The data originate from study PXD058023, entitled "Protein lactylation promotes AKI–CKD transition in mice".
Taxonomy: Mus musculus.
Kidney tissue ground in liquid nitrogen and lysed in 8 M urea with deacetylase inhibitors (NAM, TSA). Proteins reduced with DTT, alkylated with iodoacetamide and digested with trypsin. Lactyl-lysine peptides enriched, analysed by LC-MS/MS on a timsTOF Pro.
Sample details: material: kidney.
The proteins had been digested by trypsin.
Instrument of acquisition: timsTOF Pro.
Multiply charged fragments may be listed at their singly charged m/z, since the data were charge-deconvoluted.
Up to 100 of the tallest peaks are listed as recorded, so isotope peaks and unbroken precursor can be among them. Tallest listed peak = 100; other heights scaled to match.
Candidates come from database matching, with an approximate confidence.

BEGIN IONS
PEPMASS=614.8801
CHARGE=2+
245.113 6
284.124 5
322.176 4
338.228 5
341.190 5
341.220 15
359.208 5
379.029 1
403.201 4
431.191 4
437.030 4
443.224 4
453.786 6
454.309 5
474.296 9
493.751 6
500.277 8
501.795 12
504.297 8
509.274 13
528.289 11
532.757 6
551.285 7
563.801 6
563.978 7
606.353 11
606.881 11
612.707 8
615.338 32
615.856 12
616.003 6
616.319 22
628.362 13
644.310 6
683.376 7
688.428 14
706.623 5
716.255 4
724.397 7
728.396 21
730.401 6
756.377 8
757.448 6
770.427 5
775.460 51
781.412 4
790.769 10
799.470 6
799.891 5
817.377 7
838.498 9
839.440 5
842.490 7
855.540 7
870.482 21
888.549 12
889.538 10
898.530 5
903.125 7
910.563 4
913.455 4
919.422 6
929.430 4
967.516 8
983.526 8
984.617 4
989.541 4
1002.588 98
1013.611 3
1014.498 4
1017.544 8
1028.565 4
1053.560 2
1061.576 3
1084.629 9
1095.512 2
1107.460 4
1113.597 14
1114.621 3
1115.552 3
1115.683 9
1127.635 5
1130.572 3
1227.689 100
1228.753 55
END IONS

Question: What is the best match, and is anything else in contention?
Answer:
1. LLNLSK[hydroxyisobutyryl]VIDK (90%)

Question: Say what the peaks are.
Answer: y_8 (1002.588) | precursor (1228.753) | y_6 (775.460) | b_3 (341.220) | y_5 (688.428) | y_8 2+ (501.795) | y_7 (888.549) | y_9 (1115.683) | y_4 (474.296) | y_2-NH3 (245.113) | y_6-H2O (757.448) | b_4 (454.309)

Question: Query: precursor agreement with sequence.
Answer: With a calculated m/z of 614.8792, the error comes to +1.5 ppm.

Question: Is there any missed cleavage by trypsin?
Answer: There are none.

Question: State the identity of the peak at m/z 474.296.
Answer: The ion y_4 gives the peak at m/z 474.296; it corresponds to the last 4 residues (VIDK), charge 1+.